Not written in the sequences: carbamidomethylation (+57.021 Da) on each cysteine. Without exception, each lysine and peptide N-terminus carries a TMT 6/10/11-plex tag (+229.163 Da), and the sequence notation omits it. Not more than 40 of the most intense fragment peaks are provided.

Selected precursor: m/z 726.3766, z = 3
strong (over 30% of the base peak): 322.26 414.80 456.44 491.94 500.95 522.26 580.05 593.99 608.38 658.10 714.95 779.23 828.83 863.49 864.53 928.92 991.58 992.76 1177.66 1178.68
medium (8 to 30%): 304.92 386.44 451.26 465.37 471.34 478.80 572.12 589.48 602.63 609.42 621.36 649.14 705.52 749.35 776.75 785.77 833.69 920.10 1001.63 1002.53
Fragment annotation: 714.95 b11++; 658.10 b10++; 491.94 b8-H2O++; 828.83 b13++; 928.92 b15++; 500.95 b8++; 863.49 y7; 779.23 b12++; 608.38 b4; 991.58 y8; 522.26 y4; 593.99 b9++; 1177.66 y9; 322.26 y2; 1178.68 y9 isotope; 992.76 y8 isotope; 414.80 b6++; 785.77 y13++; 465.37 b7++; 621.36 y5; 609.42 b4 isotope; 451.26 y3; 386.44 b5++ or a2; 304.92 b4++; 471.34 b3; 749.35 y6; 649.14 b10-H2O++; 589.48 y9++
Best hit: LAGHYGTAWQNQVAEFR
Match probability: 99%
Modifications: only the fixed ones | Calculated mass: 2176.1017 Da | Backbone bonds with an ion: 12 of 16 | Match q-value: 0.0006 | Residues whose order the peaks leave open: L1-G3, Y5-G6, F16-R17

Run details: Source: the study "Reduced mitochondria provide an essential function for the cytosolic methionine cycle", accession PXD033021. Origin (species): Paratrimastix pyriformis. Recorded for this sample: material: cells; tmt channels: differential centrifugation subcellular fractions (LOPIT). enzyme=trypsin. Mass spectrometer: Orbitrap Fusion. Fragmentation method: CID. Low-resolution MS/MS; allow 0.5 m/z on fragment masses.